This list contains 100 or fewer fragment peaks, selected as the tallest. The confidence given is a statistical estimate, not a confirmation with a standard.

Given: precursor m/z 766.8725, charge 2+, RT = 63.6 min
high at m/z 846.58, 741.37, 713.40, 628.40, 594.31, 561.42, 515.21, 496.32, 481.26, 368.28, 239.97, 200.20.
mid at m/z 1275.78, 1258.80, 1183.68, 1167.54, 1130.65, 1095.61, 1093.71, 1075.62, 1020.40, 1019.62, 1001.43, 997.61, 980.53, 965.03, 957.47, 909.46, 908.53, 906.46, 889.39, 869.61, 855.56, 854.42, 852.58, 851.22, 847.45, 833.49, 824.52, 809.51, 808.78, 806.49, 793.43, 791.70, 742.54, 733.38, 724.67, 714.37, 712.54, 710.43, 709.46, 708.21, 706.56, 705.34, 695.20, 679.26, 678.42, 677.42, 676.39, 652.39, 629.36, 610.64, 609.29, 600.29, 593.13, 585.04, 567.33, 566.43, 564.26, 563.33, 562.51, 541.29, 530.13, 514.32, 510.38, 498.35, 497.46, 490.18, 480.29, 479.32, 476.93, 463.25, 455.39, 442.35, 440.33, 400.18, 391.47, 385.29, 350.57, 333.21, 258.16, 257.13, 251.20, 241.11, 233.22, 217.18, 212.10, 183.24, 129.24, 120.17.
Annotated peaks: none made
Leading candidate: not identified
Precursor neutral mass: 1531.730 Da

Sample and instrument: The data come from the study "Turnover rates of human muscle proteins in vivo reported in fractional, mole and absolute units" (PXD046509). Species of origin: Homo sapiens. Recorded for this sample: material: vastus lateralis muscle; clinical group: healthy, physically active; treatment: daily deuterium oxide (D2O) intake; time: day 8 of D2O intake. Protein digestion was performed with trypsin. Spectra from Q Exactive HF, fragmentation method HCD. Fragments were measured at unit resolution, so match them within 0.5 m/z.